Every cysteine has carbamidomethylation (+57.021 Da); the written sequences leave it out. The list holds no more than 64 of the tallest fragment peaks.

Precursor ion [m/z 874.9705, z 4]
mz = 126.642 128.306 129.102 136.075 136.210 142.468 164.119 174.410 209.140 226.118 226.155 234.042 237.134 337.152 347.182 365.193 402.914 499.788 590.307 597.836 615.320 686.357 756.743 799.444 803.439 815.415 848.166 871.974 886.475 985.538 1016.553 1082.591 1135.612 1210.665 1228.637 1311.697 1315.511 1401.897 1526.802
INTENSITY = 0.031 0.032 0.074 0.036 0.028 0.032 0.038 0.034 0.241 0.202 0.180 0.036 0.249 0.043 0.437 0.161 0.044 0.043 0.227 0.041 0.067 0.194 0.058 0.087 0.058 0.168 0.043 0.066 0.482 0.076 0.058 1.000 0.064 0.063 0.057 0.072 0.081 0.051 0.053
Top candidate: HVQPQPQPKPQVQLHVQSQTQPVSLANTQPR with an M+1 precursor
Assignment confidence: strong
Also possible: n/a
Elemental formula: C152H247N49O46
Bonds covered: 16 of 30
Neutral mass: 3495.853 Da (M+1 peak)
Stretches of unproven order: H1-V2, P4-Q5, P6-Q7, P8-K9, P10-L14, V16-Q17, S18-Q19, N27-R31
Peak annotations:
- a2, 209.140
- internal QP, 226.118
- internal PK, 226.155
- b2, 237.134
- b3-H2O, 347.182
- b3, 365.193
- b5, 590.307
- y5, 615.320
- y6, 686.357
- y7, 799.444
- b14++, 803.439
- b7, 815.415
- b15++, 871.974
- y8, 886.475
- y9, 985.538
- y10, 1082.591
- y11, 1210.665
- y22++, 1228.637
- y12, 1311.697
- y14, 1526.802

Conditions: The biological material was derived from Homo sapiens. Sample conditions: strain: HCA2-hTert; material: primary fibroblasts; genotype: wild type; treatment: heavy SILAC labeling (13C6 Arg, 13C6 Lys); time: 0 days of labeling; medium: SILAC MEM with 15% dialyzed FBS; setting: confluent quiescent culture. Fragmentation | HCD.